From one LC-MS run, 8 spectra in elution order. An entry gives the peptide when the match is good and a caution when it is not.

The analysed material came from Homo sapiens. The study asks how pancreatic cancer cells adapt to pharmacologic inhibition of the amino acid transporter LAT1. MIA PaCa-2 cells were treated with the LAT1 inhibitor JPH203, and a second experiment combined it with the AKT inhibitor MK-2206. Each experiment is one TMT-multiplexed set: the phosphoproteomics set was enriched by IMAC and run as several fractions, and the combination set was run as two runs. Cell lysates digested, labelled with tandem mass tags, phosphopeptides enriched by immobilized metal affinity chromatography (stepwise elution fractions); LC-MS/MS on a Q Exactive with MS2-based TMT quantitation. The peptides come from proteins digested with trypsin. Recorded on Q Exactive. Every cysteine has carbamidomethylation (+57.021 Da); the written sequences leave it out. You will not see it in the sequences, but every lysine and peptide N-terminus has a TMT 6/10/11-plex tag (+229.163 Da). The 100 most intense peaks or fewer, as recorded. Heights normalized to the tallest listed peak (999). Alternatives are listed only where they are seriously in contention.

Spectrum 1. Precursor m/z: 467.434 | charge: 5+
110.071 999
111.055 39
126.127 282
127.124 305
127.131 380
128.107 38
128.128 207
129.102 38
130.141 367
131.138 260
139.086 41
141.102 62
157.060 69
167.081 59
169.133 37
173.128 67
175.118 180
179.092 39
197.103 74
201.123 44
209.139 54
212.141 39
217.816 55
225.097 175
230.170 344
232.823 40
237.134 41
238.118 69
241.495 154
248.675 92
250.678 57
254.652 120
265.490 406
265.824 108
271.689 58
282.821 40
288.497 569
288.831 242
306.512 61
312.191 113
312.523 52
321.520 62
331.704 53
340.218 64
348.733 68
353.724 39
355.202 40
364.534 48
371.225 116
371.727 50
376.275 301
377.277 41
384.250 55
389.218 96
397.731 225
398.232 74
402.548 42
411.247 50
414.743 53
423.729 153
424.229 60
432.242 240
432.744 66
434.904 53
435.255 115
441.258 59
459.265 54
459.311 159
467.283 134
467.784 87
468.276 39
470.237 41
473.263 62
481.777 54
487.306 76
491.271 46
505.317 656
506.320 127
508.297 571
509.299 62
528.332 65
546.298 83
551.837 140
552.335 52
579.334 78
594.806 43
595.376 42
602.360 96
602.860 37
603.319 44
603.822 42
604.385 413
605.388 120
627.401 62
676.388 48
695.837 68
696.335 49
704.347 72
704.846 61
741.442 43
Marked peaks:
376.275	y1+ +K
505.317	y2+ +E
604.385	y3+ +V
741.442	y4+ +H
371.225	y4++
414.743	y5++ +S
271.689	b2++ +RR
340.218	b3++ +H
397.731	b4++ +D
265.490	b4+++
487.306	y2-H2O+
331.704	b3-NH3++
389.218	b4-NH3++
432.242	b5-H3PO4++
481.777	b6-H3PO4++
546.298	b7-H3PO4++
603.319	b8-H3PO4++
704.347	b10-H3PO4++
197.103	int(SH-CO)
209.139	int(HV-CO)
225.097	int(SH)
237.134	int(HV)
110.071	imm. H
230.170	tag ion
126.127	reporter ion
127.124	reporter ion
127.131	reporter ion
128.128	reporter ion
130.141	reporter ion
131.138	reporter ion
265.824	b4+++ 13C
371.727	y4++ 13C
377.277	y1+ 13C
398.232	b4++ 13C
432.744	b5-H3PO4++ 13C
506.320	y2+ 13C
603.822	b8-H3PO4++ 13C
605.388	y3+ 13C
704.846	b10-H3PO4++ 13C
Best hit: RRHDS[Phospho]VENSDSHVEK
Match confidence: 0.99
Other contenders: nothing close

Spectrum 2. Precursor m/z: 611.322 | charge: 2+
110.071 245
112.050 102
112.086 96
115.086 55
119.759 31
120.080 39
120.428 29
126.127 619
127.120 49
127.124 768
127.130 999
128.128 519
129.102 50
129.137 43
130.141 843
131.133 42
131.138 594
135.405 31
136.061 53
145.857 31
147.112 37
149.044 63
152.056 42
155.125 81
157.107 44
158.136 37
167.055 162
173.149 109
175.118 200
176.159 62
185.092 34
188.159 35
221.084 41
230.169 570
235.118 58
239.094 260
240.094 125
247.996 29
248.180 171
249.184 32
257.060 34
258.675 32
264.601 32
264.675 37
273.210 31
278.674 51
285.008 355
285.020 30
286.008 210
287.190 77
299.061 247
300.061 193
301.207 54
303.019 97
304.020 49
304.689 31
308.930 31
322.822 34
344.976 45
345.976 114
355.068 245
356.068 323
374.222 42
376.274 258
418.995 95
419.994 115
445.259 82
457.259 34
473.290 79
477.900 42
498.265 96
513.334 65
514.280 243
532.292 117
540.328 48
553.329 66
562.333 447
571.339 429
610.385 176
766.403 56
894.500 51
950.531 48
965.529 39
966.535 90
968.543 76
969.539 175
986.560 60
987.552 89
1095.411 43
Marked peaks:
376.274	y1+ +K
513.334	y2+ +H
287.190	b1+ +G
374.222	b2+ +S
445.259	b3+ +A
514.280	b4-H3PO4+
562.333	parent-H3PO4++
110.071	imm. H
230.169	tag ion
126.127	reporter ion
127.120	reporter ion
127.124	reporter ion
127.130	reporter ion
128.128	reporter ion
129.137	reporter ion
130.141	reporter ion
131.133	reporter ion
131.138	reporter ion
Best hit: GSAS[Phospho]PHK
Match confidence: 0.99
Other contenders: nothing close

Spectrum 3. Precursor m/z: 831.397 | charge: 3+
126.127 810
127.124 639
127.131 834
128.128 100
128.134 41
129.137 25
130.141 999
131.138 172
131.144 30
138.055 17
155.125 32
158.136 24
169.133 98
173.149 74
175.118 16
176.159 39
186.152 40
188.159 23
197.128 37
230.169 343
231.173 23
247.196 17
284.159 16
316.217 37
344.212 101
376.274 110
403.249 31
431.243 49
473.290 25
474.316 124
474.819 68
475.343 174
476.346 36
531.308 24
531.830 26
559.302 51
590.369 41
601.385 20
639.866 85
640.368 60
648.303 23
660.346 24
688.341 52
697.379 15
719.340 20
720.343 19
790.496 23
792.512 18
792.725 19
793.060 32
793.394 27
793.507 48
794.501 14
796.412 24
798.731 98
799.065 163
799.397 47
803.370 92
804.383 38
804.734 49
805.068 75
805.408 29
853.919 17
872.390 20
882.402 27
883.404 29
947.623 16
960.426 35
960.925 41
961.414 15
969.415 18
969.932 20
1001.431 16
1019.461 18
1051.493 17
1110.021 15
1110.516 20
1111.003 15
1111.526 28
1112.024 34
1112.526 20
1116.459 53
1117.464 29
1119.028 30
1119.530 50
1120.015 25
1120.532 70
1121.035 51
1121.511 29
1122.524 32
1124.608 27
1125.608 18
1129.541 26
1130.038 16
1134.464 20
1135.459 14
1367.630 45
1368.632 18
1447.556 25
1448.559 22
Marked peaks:
376.274	y1+ +K
475.343	y2+ +V
590.369	y3+ +D
947.623	y4+ +K
474.316	y4++
531.830	y5++ +D
639.866	y7++ +SE
697.379	y8++ +D
344.212	b1+ +N
431.243	b2+ +S
559.302	b3+ +Q
688.341	b4+ +E
803.370	b5+ +D
796.412	y10-H3PO4++
853.919	y11-H3PO4++
872.390	b6-H3PO4+
1001.431	b7-H3PO4+
1116.459	b8-H3PO4+
1447.556	b11-H3PO4+
960.426	b13-H3PO4++
316.217	a1+
403.249	a2+
531.308	a3+
660.346	a4+
798.731	parent-H3PO4+++
473.290	int(DK)
230.169	tag ion
126.127	reporter ion
127.124	reporter ion
127.131	reporter ion
128.128	reporter ion
128.134	reporter ion
129.137	reporter ion
130.141	reporter ion
131.138	reporter ion
131.144	reporter ion
231.173	tag ion 13C
474.819	y4++ 13C
476.346	y2+ 13C
640.368	y7++ 13C
799.065	parent-H3PO4+++ 13C
799.397	parent-H3PO4+++ 13C2
960.925	b13-H3PO4++ 13C
1117.464	b8-H3PO4+ 13C
1448.559	b11-H3PO4+ 13C
Best hit: NSQEDS[Phospho]EDSEDKDVK
Match confidence: 0.95
Other contenders: nothing close

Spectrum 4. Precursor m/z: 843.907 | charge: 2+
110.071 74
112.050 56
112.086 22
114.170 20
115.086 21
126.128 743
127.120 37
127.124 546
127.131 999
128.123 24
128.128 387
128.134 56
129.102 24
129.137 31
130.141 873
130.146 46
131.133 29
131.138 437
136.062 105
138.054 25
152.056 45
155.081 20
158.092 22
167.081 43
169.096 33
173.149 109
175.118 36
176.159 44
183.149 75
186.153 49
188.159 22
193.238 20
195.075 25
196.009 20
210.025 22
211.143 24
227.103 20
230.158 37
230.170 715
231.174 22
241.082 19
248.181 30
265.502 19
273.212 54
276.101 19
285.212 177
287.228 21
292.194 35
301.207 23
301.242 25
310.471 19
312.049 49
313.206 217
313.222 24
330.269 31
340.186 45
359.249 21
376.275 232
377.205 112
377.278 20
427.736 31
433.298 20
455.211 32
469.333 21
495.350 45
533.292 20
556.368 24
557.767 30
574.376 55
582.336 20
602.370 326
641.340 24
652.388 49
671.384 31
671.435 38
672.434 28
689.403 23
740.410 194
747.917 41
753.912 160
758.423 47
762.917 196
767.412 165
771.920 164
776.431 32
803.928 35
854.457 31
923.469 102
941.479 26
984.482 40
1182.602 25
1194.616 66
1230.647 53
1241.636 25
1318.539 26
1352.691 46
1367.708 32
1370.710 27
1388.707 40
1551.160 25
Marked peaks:
376.275	y1+ +K
602.370	y3+ +PE
689.403	y4+ +S
377.205	b1+ +M[Oxidation]
359.249	y1-NH3+
671.384	y4-H2O+
758.423	y5-H3PO4+
652.388	b4-CH4SO+
767.412	b5-CH4SO+
230.170	tag ion
126.128	reporter ion
127.120	reporter ion
127.124	reporter ion
127.131	reporter ion
128.123	reporter ion
128.128	reporter ion
128.134	reporter ion
129.137	reporter ion
130.141	reporter ion
130.146	reporter ion
131.133	reporter ion
131.138	reporter ion
231.174	tag ion 13C
377.278	y1+ 13C
Best hit: M[Oxidation]PIEDS[Phospho]SPEK
Match confidence: 0.50
Other contenders: M[Oxidation]PIEDSS[Phospho]PEK (prob. 0.40)

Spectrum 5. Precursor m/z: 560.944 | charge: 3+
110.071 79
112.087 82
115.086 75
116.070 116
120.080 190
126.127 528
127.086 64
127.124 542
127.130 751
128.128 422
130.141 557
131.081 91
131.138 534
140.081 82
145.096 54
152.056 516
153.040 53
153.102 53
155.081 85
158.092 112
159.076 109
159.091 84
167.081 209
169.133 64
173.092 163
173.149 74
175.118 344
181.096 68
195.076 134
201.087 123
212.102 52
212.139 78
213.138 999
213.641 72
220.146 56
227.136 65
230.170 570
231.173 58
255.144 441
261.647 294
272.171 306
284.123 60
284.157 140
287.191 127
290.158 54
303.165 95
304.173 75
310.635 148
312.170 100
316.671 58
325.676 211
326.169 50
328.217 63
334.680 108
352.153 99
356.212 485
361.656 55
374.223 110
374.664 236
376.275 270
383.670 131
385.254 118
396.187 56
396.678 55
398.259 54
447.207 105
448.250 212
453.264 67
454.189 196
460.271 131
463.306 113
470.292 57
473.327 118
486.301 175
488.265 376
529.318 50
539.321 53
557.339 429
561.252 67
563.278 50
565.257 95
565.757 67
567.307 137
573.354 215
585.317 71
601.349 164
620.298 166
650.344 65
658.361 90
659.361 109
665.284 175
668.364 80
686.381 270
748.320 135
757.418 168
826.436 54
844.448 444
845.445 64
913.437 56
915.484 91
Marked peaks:
175.118	y1+ +R
272.171	y2+ +P
385.254	y3+ +L
486.301	y4+ +T
557.339	y5+ +A
686.381	y6+ +E
757.418	y7+ +A
844.448	y8+ +S
915.484	y9+ +A
287.191	b1+ +G
454.189	b2+ +S[Phospho]
665.284	b4+ +PN
158.092	y1-NH3+
255.144	y2-NH3+
356.212	b2-H3PO4+
453.264	b3-H3PO4+
567.307	b4-H3PO4+
748.320	b5-H2O+
112.087	imm. R-NH3
230.170	tag ion
126.127	reporter ion
127.124	reporter ion
127.130	reporter ion
128.128	reporter ion
130.141	reporter ion
131.138	reporter ion
231.173	tag ion 13C
845.445	y8+ 13C
Best hit: GS[Phospho]PNTASAEATLPR
Match confidence: 0.99
Other contenders: nothing close

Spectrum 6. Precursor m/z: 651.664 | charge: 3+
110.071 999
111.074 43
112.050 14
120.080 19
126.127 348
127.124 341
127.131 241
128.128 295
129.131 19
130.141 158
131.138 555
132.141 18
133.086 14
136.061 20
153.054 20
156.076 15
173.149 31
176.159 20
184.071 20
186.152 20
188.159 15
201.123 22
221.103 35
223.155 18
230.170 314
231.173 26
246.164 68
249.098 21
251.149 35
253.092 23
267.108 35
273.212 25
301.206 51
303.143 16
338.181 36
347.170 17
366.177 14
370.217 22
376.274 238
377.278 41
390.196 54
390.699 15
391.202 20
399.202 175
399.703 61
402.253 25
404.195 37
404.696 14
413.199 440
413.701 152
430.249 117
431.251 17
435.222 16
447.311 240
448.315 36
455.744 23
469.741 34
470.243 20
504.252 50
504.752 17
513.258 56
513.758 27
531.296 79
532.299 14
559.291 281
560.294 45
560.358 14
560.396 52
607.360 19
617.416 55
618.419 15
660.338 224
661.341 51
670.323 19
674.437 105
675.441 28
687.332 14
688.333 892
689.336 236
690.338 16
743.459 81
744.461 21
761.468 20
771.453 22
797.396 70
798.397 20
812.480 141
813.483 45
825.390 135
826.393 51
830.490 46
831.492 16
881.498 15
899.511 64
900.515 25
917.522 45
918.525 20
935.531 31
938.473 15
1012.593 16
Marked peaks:
376.274	y1+ +K
447.311	y2+ +A
560.396	y3+ +L
617.416	y4+ +G
674.437	y5+ +G
761.468	y6+ +S
301.206	b1+ +A
430.249	b2+ +E
559.291	b3+ +E
688.333	b4+ +E
825.390	b5+ +H
413.199	b5++
938.473	b6+ +L
469.741	b6++
743.459	y6-H2O+
830.490	y7-H2O+
917.522	y8-H3PO4+
670.323	b4-H2O+
404.195	b5-H2O++
504.252	b7-H3PO4++
273.212	a1+
402.253	a2+
531.296	a3+
660.338	a4+
797.396	a5+
223.155	int(HL-CO)
249.098	int(EH-H2O)
251.149	int(HL)
267.108	int(EH)
110.071	imm. H
230.170	tag ion
126.127	reporter ion
127.124	reporter ion
127.131	reporter ion
128.128	reporter ion
129.131	reporter ion
130.141	reporter ion
131.138	reporter ion
111.074	imm. H 13C
132.141	reporter ion 13C
231.173	tag ion 13C
377.278	y1+ 13C
404.696	b5-H2O++ 13C
413.701	b5++ 13C
431.251	b2+ 13C
448.315	y2+ 13C
470.243	b6++ 13C
504.752	b7-H3PO4++ 13C
532.299	a3+ 13C
560.294	b3+ 13C
618.419	y4+ 13C
661.341	a4+ 13C
675.441	y5+ 13C
689.336	b4+ 13C
690.338	b4+ 13C2
744.461	y6-H2O+ 13C
798.397	a5+ 13C
826.393	b5+ 13C
831.492	y7-H2O+ 13C
918.525	y8-H3PO4+ 13C
Best hit: AEEEHLS[Phospho]SSGGLAK
Match confidence: 0.85
Other contenders: AEEEHLSS[Phospho]SGGLAK (prob. 0.10)

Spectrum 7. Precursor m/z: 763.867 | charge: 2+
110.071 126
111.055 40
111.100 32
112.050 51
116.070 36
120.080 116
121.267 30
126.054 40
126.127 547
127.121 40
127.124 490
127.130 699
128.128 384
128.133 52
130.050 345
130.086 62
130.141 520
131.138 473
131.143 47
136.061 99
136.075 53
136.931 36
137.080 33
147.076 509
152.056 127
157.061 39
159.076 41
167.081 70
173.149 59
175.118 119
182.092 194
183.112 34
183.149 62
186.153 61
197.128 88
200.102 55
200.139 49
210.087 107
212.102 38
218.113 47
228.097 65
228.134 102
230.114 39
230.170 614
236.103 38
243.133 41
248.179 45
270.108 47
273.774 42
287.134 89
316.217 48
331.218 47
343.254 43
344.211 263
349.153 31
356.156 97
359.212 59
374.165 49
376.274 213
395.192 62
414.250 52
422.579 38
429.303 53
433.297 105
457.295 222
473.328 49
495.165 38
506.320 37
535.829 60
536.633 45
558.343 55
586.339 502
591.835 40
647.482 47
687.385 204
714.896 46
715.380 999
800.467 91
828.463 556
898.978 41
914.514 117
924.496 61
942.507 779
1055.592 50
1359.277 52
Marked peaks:
147.076	y1+ +Q
218.113	y2+ +A
344.211	b1+ +N
457.295	b2+ +L
586.339	b3+ +E
715.380	b4+ +E
828.463	b5+ +L
942.507	b6+ +N
1055.592	b7+ +I
200.102	y2-H2O+
287.134	y3-H3PO4+
374.165	y4-H3PO4+
924.496	b6-H2O+
316.217	a1+
429.303	a2+
558.343	a3+
687.385	a4+
800.467	a5+
914.514	a6+
200.139	int(LN-CO)
228.134	int(LN)
243.133	int(LE)
230.170	tag ion
126.127	reporter ion
127.121	reporter ion
127.124	reporter ion
127.130	reporter ion
128.128	reporter ion
128.133	reporter ion
130.141	reporter ion
131.138	reporter ion
131.143	reporter ion
Best hit: NLEELNISS[Phospho]AQ
Match confidence: 0.50
Other contenders: NLEELNIS[Phospho]SAQ (prob. 0.45)

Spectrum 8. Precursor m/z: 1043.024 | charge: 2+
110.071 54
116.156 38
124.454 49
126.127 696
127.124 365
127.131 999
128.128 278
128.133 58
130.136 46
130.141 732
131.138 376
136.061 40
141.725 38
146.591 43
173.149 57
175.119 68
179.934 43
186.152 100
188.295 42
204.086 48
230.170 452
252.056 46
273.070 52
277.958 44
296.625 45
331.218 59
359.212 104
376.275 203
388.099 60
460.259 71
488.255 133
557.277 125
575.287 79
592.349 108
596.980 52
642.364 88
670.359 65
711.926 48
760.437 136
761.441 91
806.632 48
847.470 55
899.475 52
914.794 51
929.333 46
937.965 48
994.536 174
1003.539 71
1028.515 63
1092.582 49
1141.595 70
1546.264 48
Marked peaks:
376.275	y1+ +K
592.349	y3+ +SE
760.437	y5+ +PA
847.470	y6+ +S
359.212	b1+ +E
488.255	b2+ +E
557.277	b3-H3PO4+
670.359	b4-H3PO4+
331.218	a1+
460.259	a2+
230.170	tag ion
126.127	reporter ion
127.124	reporter ion
127.131	reporter ion
128.128	reporter ion
128.133	reporter ion
130.136	reporter ion
130.141	reporter ion
131.138	reporter ion
761.441	y5+ 13C
Best hit: EES[Phospho]LVEELSPASEK
Match confidence: 0.70
Other contenders: EESLVEELS[Phospho]PASEK (prob. 0.30)